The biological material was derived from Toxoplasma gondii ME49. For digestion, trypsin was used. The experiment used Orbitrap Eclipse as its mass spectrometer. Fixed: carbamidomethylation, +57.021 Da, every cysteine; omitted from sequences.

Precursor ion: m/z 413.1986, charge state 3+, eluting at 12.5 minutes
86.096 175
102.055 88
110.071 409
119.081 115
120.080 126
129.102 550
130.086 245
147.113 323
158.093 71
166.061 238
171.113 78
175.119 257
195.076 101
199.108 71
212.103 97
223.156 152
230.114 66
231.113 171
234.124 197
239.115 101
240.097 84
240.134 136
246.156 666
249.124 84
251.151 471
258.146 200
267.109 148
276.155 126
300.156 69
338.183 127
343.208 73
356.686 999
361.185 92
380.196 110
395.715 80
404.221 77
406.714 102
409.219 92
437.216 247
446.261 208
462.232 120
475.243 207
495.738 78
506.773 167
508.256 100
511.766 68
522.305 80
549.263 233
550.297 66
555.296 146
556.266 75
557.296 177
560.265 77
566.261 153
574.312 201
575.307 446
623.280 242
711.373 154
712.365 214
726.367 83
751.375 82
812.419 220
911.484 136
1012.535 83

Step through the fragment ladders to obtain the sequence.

The precursor at m/z 413.1986 with charge 3+ has a neutral mass of 1236.574 Da.

Reading from the C-terminal end, the y series starts at water plus a proton (19.018):
y1 175.119: +156.101 = R
y2 246.156: +71.037 = A
y3 361.185: +115.029 = D
y4 508.256: +147.071 = F
y5 623.280: +115.024 = D
y6 751.375: +128.095 = K
Taking the last y ion from MH+ leaves 486.21 = residues left unassigned

So far the sequence reads (486.21 Da)KDFDAR, with masses in place of the unread parts.

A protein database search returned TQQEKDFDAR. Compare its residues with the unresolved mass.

TQQE weighs 486.207, for the gap of 486.21.
Calculated mass 1236.573 Da; observed 1236.574 Da.

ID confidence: very high
Fragment assignments: immonium E 102.06 | immonium F 120.08 | y1-NH3 158.09 | y1 175.12 | b2-H2O 212.10 | b2 230.11 | y2 246.16 | y3 361.19 | y8-H2O²⁺ 495.74 | y4 508.26 | y5 623.28 | y6 751.38
Likely also present: LHEGIEK, 2+, precursor 413.23. Ions: y1 147.11 | b2 251.15 | y2 276.16 | b3 380.20 | b4 437.22 | y4 446.26 | b5 550.30 | y5 575.31 | y6 712.37